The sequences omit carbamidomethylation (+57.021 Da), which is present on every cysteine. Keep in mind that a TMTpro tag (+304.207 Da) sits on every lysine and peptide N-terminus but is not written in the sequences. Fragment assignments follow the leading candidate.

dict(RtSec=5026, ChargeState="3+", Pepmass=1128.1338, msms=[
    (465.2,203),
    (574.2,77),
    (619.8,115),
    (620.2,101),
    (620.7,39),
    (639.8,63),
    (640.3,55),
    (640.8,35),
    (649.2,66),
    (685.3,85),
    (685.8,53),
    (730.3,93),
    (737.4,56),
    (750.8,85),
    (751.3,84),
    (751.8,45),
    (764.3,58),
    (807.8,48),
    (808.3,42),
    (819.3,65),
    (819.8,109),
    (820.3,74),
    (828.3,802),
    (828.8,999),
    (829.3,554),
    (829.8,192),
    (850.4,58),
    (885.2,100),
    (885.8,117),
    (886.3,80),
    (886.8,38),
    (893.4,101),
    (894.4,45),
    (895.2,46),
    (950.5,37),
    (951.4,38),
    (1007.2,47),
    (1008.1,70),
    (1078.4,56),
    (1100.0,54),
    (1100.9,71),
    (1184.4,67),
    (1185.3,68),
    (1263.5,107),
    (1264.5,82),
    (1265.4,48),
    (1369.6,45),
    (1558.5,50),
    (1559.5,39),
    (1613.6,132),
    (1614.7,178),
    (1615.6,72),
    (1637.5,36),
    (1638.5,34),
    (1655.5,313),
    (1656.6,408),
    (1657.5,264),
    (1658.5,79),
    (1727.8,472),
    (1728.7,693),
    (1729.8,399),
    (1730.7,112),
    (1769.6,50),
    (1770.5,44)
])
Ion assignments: 649.2 is y5; 764.3 is y6; 895.2 is y7; 1184.4 is y9; 1558.5 is y12; 1655.5 is y13; 828.8 is y13^2; 1769.6 is y14; 885.8 is y14^2; 465.2 is b1; 730.3 is b4; 893.4 is b5; 950.5 is b6; 1078.4 is b7; 619.8 is b8^2; 1369.6 is b9; 685.3 is b9^2; 750.8 is b10^2; 1613.6 is b11; 1727.8 is b12; 1100.0 is b16^2; 574.2 is y4-H2O; 819.3 is y13-H2O^2; 894.4 is b5+i; 1559.5 is y12+i; 1770.5 is y14+i
Suggested sequence: CPPAYGQCMMLNPPNYCEMDGQCER
Match probability: 99%
Modified residues: only the fixed ones
Theoretical neutral mass: 3381.3798 Da
Matched intensity: 39%
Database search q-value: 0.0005
Measured neutral mass: 3381.380 Da
Order taken from the database: P2-A4, P14-Y16, C17-E18, G21-R25

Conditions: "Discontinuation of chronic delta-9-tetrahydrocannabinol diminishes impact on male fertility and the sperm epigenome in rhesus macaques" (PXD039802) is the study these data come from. The sample derives from Macaca mulatta. Sample conditions: run type: fraction series; material: seminal fluid; mixed conditions: pre-THC, moderate THC, heavy THC and post-discontinuation samples plus pooled reference. Digestion was done with trypsin. Recorded on Orbitrap Fusion. Fragments were measured at unit resolution, so match them within 0.5 m/z.